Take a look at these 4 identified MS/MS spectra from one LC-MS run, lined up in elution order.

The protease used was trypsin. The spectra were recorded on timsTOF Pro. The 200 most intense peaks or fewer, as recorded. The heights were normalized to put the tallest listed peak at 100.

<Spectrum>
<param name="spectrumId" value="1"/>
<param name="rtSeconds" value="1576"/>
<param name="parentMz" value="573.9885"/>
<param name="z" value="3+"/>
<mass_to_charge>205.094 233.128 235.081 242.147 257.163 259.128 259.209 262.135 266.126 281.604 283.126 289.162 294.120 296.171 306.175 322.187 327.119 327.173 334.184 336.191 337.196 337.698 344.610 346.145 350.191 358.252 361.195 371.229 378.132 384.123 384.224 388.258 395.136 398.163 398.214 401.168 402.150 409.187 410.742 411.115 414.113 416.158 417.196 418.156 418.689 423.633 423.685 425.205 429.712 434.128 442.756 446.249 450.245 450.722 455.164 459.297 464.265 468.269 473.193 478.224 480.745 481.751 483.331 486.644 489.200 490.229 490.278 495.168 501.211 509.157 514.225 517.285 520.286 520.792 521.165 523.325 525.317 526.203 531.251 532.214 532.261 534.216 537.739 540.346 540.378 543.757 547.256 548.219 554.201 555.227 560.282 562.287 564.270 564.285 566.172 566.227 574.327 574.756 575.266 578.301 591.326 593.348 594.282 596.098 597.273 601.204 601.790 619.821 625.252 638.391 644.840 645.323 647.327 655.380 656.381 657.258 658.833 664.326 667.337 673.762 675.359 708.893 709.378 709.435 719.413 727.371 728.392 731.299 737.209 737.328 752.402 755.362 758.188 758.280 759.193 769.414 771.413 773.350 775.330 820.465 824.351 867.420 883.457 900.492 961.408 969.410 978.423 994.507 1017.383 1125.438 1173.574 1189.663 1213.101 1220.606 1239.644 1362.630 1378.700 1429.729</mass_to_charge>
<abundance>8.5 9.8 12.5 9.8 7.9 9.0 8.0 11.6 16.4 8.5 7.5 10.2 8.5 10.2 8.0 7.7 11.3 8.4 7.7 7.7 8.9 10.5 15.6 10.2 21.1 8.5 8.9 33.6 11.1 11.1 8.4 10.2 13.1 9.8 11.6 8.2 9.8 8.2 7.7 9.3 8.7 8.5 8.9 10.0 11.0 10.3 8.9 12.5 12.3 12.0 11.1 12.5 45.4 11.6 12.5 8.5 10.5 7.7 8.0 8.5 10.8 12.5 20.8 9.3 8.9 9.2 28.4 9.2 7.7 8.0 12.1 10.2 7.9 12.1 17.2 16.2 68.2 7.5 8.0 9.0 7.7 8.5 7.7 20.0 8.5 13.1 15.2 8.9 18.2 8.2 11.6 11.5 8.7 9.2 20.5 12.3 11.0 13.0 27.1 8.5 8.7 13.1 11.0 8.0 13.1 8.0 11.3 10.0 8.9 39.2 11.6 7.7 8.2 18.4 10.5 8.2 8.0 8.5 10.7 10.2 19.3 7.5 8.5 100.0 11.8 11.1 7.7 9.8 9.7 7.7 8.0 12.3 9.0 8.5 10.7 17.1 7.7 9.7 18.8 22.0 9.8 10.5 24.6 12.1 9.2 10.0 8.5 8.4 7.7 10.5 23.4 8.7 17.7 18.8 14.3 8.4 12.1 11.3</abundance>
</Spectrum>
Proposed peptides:
1. KQILGDNNQALHQLK, confident
Modified residues: none | Formula: C74H126N24O23
Peaks accounted for:
mz,ion
709.435,y6
525.317,y4
450.245,int QALH
638.391,y5
371.229,y3-NH3
883.457,b8
820.465,y7-NH3
483.331,b4
540.346,b5
1220.606,y11-NH3
655.380,b6
769.414,b7
523.325,b5-NH3
667.337,y12-NH3++
656.381,b6 13C
388.258,y3
994.507,b9-NH3
752.402,b7-NH3
257.163,b2
322.187,int ALH
410.742,y7-NH3++

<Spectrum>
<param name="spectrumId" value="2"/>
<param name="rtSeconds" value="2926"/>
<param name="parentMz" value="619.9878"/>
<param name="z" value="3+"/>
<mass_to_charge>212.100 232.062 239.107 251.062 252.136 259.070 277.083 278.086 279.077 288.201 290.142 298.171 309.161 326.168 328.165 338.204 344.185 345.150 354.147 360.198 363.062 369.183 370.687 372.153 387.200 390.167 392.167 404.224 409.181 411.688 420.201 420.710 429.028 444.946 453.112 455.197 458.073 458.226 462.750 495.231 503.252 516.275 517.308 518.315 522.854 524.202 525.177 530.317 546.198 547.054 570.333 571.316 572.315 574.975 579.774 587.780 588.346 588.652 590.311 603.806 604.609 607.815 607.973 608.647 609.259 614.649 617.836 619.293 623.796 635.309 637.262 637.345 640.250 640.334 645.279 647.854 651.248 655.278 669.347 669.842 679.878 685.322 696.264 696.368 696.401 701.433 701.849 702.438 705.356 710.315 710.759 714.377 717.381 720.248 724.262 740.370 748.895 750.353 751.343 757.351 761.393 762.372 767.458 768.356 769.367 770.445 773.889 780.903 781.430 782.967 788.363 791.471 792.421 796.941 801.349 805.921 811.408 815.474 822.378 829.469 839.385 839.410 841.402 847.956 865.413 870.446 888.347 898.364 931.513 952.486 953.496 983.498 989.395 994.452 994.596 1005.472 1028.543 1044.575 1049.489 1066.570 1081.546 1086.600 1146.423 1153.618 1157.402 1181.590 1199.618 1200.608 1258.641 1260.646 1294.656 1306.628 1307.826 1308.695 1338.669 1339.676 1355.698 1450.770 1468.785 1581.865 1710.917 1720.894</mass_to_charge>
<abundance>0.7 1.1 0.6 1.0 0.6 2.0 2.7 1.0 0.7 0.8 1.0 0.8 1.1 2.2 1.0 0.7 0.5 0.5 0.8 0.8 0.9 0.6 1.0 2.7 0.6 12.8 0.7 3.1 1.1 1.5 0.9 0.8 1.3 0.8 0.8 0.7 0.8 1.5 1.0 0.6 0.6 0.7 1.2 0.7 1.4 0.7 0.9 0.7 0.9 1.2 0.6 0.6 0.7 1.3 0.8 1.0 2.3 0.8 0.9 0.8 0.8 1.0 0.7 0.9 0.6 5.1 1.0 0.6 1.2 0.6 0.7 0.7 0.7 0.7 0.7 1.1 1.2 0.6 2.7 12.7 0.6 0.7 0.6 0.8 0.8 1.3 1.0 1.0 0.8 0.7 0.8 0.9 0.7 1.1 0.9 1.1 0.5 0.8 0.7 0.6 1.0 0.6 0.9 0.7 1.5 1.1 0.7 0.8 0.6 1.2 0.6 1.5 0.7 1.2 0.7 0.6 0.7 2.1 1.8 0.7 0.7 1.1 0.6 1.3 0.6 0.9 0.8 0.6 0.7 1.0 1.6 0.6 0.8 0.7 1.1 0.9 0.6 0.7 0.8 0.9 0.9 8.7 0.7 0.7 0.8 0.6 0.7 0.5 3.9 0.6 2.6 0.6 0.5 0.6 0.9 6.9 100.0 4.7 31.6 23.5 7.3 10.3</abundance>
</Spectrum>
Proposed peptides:
1. M[Oxidation]ELLPGDRDNLAIQTR, confident
Modified residues: oxidation on M1 | Formula: C77H132N24O27S
Peaks accounted for:
mz,ion
1355.698,y12
1468.785,y13
1581.865,y14
390.167,b3
669.842,y12-NH3++
1086.600,y9
1710.917,y15
1450.770,y13-H2O
1258.641,y11
404.224,y3
669.347,y12-H2O++
277.083,b2
372.153,b3-H2O
588.346,y5
326.168,b3-CH4SO
815.474,y7
259.070,b2-H2O
701.433,y6
517.308,y4
278.086,b2 13C
702.438,y6 13C
1338.669,y12-NH3
518.315,y4 13C
387.200,y3-NH3
503.252,b4
655.278,int PGDRDN
571.316,y5-NH3
570.333,y5-H2O

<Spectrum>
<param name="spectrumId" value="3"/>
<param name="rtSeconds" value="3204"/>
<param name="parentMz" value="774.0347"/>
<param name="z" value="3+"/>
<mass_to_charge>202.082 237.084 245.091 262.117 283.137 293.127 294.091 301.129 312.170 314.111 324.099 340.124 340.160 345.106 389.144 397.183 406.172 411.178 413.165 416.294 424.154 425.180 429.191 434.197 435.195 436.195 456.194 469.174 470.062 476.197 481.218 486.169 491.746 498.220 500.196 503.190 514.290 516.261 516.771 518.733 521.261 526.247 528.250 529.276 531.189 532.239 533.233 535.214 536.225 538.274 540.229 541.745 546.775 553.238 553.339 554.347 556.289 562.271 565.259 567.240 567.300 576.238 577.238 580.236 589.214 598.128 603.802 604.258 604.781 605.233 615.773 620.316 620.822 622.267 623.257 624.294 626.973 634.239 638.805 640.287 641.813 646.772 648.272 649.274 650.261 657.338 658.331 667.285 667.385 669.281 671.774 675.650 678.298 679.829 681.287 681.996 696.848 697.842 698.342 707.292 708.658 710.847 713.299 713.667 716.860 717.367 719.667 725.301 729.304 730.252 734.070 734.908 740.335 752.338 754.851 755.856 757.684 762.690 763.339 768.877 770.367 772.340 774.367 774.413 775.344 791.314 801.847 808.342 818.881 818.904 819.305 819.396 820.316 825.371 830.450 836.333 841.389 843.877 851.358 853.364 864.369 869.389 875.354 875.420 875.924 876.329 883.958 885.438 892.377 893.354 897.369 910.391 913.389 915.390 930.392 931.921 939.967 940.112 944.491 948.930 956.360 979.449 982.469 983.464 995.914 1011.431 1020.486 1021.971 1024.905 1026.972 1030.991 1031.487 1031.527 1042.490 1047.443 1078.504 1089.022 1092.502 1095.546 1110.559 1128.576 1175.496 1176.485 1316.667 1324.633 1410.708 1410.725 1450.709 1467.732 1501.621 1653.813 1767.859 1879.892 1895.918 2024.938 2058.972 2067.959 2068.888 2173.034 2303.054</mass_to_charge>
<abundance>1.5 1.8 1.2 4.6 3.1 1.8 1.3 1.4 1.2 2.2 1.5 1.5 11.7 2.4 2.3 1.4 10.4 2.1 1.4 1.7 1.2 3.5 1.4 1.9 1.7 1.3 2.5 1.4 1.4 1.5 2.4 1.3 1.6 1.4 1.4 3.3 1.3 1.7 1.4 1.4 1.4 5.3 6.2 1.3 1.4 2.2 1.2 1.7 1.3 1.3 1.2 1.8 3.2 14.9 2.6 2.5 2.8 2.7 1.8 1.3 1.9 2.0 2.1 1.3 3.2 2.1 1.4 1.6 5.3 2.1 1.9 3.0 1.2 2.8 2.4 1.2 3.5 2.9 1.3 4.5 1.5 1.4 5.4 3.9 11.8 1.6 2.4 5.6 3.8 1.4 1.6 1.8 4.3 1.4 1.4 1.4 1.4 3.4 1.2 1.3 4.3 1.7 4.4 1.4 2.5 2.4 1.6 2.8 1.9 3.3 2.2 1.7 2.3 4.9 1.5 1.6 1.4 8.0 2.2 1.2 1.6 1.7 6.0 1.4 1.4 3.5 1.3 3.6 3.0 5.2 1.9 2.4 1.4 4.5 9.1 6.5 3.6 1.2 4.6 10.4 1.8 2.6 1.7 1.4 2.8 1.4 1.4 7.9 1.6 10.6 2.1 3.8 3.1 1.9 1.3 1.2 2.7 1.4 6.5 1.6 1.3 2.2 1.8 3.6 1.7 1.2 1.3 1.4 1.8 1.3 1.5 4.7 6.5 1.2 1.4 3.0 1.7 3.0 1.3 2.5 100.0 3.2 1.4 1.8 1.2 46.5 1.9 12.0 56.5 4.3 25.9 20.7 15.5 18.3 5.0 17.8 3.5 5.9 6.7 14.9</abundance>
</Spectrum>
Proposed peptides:
1. FNYQNWGPGQPSNYNHGVIK, confident
Modified residues: none | Formula: C106H146N30O30
Peaks accounted for:
mz,ion
1128.576,y10
1467.732,y14
1410.708,y13
1653.813,y15
1767.859,y16
1895.918,y17
2058.972,y18
553.238,b4
1450.709,y14-NH3
650.261,b5-NH3
340.160,int GPGQ
893.354,b7-NH3
853.364,b6
406.172,int NYQ
830.450,y7
2173.034,y19
836.333,b6-NH3
1031.527,y9
944.491,y8
667.285,b5
818.904,y15-NH3++
262.117,b2
825.371,a6
713.299,int PSNYNH
910.391,b7
667.385,y6
425.180,b3
1175.496,b10-NH3
283.137,int PGQ
620.316,y11-NH3++
1078.504,b19-H2O++
875.924,y16-NH3++
556.289,y10-NH3++
553.339,y5
1110.559,y10-H2O
576.238,int PSNYN
516.261,y9++
657.338,y12++
892.377,b7-H2O
202.082,int SN
301.129,int NW
875.420,y16-H2O++
397.183,a3
696.848,y13-H2O++
1047.443,b9-NH3
245.091,b2-NH3
620.822,y11-NH3++ 13C

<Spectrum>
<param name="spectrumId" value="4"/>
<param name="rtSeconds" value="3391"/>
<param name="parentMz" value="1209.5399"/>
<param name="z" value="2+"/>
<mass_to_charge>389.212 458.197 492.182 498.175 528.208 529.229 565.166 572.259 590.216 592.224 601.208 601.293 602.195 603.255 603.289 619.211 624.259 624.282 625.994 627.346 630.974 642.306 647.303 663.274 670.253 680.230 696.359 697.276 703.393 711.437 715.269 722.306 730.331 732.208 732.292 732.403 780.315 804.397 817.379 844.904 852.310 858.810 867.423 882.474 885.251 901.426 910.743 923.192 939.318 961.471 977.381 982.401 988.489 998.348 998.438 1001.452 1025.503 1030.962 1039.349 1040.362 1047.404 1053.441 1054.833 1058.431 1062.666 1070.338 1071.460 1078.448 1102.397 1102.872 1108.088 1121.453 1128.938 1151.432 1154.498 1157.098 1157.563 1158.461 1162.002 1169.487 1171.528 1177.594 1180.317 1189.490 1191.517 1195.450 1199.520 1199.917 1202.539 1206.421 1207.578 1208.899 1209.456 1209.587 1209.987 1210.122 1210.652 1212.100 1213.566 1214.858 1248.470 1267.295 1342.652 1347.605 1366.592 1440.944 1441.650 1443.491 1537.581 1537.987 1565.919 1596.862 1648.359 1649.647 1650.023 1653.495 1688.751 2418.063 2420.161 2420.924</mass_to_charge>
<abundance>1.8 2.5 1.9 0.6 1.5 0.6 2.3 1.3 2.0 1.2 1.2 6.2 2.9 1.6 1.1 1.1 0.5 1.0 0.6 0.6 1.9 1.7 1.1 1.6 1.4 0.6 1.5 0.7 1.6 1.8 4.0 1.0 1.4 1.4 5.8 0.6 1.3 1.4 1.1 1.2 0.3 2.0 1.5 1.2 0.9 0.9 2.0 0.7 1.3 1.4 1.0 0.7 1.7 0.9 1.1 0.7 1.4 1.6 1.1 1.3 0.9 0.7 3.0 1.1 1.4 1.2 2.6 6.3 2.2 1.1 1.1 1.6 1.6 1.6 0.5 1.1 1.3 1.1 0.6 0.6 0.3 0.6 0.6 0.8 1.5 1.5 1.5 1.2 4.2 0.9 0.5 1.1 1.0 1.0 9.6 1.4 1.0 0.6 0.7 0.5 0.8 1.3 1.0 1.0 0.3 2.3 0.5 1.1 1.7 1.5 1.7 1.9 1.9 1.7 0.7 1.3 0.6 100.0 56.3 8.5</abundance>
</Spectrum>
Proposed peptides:
1. ENNTC[Carbamidomethyl]LPGNAVGLTC[Carbamidomethyl]SEPDDVR, fairly confident
Modified residues: carbamidomethylation on C5 and carbamidomethylation on C15 | Formula: C96H156N30O39S2
Peaks accounted for:
mz,ion
2418.063,parent
1078.448,y9
601.293,y5
732.292,b6
715.269,b6-NH3
602.195,b5-NH3
1071.460,b10
389.212,y3
1030.962,y19++
1191.517,y10
730.331,y6
601.208,b5-H2O
619.211,b5
817.379,y7
977.381,y8
1347.605,y12
982.401,b9-H2O
1053.441,b10-H2O
1688.751,b16
1441.650,b14